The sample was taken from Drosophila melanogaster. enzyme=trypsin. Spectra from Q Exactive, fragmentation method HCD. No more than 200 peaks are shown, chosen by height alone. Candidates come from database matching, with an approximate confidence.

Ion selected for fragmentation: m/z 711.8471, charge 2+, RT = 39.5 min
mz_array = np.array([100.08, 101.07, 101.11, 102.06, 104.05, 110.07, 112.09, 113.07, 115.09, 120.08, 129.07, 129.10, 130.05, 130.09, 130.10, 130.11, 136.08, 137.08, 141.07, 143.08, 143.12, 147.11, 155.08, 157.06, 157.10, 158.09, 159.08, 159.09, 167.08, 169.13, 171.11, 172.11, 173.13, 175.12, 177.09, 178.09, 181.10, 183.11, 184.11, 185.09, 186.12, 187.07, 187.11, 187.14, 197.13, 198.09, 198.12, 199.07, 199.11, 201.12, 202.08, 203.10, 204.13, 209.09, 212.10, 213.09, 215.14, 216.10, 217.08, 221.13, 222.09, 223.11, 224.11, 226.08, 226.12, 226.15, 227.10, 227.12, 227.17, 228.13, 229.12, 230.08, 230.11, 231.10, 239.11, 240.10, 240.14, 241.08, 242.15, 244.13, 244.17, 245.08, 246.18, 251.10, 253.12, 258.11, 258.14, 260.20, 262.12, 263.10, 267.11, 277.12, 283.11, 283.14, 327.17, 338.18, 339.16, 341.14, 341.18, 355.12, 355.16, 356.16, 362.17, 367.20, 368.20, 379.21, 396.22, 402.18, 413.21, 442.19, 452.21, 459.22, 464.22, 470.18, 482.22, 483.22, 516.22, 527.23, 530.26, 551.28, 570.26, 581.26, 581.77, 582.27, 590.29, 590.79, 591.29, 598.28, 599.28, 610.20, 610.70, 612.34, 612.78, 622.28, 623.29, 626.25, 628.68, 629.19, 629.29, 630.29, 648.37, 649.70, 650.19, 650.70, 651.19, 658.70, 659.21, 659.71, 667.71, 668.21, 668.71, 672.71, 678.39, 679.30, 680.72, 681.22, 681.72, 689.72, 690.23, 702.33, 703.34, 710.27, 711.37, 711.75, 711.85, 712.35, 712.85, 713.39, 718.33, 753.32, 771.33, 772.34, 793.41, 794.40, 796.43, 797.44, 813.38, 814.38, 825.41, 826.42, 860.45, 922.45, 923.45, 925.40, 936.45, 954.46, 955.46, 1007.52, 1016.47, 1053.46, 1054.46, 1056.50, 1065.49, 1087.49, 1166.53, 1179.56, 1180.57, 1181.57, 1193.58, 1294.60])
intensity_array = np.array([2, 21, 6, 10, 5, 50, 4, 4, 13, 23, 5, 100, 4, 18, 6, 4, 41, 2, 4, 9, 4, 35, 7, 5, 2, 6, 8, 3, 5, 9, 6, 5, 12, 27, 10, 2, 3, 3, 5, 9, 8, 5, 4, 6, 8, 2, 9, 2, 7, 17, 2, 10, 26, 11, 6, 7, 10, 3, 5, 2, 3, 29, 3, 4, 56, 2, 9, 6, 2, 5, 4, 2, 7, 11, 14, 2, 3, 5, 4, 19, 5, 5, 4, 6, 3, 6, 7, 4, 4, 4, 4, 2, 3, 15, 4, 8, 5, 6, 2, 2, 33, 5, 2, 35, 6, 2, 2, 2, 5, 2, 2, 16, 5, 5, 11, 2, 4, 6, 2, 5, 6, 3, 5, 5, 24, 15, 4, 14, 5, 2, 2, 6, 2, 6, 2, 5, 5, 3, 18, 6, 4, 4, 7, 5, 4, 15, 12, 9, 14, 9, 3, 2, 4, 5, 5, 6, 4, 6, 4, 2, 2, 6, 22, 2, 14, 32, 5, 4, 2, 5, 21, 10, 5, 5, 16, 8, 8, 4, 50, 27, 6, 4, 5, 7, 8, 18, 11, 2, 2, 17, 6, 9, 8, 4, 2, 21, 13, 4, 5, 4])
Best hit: KDPQEPVFDYGK
Match probability: 0.99
PTMs: none
Formula: C65H95N15O21
Calculated monoisotopic mass: 1421.6827 Da
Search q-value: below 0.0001
Stretches of unproven order: P6-V7
Annotation: [(101.07, "imm(Q)"), (101.11, "a1"), (102.06, "imm(E)"), (120.08, "imm(F)"), (129.10, "y1-H2O"), (130.09, "y1-NH3"), (136.08, "imm(Y)"), (137.08, "imm(Y) M+1"), (147.11, "y1"), (186.12, "y2-H2O"), (187.11, "y2-NH3"), (204.13, "y2"), (226.12, "b2-H2O"), (227.10, "b2-NH3"), (227.12, "b2-H2O M+1"), (244.13, "b2"), (339.16, "b6-H2O(2+)"), (341.14, "int DPQ"), (341.18, "b3"), (355.16, "int PQE"), (356.16, "int PQE M+1"), (362.17, "int VFD"), (367.20, "y3"), (368.20, "y3 M+1"), (413.21, "y7(2+)"), (452.21, "b4-NH3"), (459.22, "int PVFD"), (464.22, "y4-H2O"), (470.18, "int DPQE"), (482.22, "y4"), (581.26, "b5-NH3"), (581.77, "y10-NH3(2+)"), (582.27, "y10-NH3(2+) M+1"), (590.29, "y10(2+)"), (590.79, "y10(2+) M+1"), (591.29, "y10(2+) M+2"), (598.28, "b5"), (599.28, "b5 M+1"), (622.28, "int PVFDY"), (623.29, "int PVFDY M+1"), (629.29, "y5"), (630.29, "y5 M+1"), (679.30, "int PVFDYG"), (711.85, "p(2+)"), (794.40, "b7"), (825.41, "y7"), (826.42, "y7 M+1"), (923.45, "b8-H2O"), (936.45, "y8-H2O"), (954.46, "y8"), (955.46, "y8 M+1"), (1056.50, "b9"), (1065.49, "y9-NH3"), (1179.56, "y10"), (1180.57, "y10 M+1"), (1181.57, "y10 M+2"), (1294.60, "y11")]